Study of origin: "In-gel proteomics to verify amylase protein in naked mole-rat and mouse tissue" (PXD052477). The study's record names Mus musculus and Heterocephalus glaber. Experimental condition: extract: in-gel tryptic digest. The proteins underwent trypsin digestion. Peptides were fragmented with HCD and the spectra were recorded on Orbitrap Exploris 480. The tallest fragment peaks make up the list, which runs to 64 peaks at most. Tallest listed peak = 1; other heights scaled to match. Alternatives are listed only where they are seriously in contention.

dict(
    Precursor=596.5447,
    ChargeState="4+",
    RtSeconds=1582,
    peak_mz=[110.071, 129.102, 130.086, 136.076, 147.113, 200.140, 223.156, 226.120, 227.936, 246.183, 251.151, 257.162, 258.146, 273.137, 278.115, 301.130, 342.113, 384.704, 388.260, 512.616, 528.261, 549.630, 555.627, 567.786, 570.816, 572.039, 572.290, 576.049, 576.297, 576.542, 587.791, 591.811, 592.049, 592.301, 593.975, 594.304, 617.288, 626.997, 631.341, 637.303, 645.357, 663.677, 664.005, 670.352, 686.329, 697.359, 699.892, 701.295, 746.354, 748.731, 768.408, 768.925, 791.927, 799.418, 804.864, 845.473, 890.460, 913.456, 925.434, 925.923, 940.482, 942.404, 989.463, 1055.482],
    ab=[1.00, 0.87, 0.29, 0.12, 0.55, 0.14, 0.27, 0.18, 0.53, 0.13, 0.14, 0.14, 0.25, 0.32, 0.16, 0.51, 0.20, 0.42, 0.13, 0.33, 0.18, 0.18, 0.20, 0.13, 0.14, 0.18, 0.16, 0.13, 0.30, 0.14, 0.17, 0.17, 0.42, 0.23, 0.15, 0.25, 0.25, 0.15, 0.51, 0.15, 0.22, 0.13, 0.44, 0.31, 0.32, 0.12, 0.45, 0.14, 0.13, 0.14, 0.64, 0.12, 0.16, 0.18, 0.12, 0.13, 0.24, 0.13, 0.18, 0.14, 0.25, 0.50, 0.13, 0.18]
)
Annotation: imm. H (110.07) | y(1)-H2O (129.10) | y(1)-NH3 (130.09) | y(1) (147.11) | y(2)-H2O (257.16) | y(2)-NH3 (258.15) | y(3) (388.26) | y(13)+++ (512.62) | y(14)+++ (555.63) | precursor-H2O++++ (592.05) | precursor-NH3++++ (592.30) | y(15)+++ (593.98) | y(15)+++ M+1 (594.30) | y(16)+++ (627.00) | y(5) (645.36) | y(12)++ (699.89) | b(6)-H2O (701.30) | b(19)+++ (746.35) | y(13)++ (768.41) | b(14)-NH3++ (804.86) | y(7) (845.47) | y(15)++ (890.46) | b(16)-H2O++ (925.43) | b(16)-NH3++ (925.92) | b(17)-H2O++ (989.46)
Possible peptides:
- QTM[Oxidation]QVDEHARPQTSLEQLQK (confidence 90%)
Chemical formula: C98H163N31O36S
Precursor error: -4.2 ppm
Matched intensity: 46%
Cleavages seen: 9 of 19
Stretches of unproven order: Q1-Q4, A9-T13, S14-L15, E16-Q17, L18-Q19
Further peaks fit a co-eluting peptide: HYGGLTGLNKAETAAKHGEAQVK [z=4] - y(2) (246.18) | b(2) (301.13) | b(5) (528.26) | y(6) (631.34) | b(7) (686.33) | b(8) (799.42) | b(9) (913.46)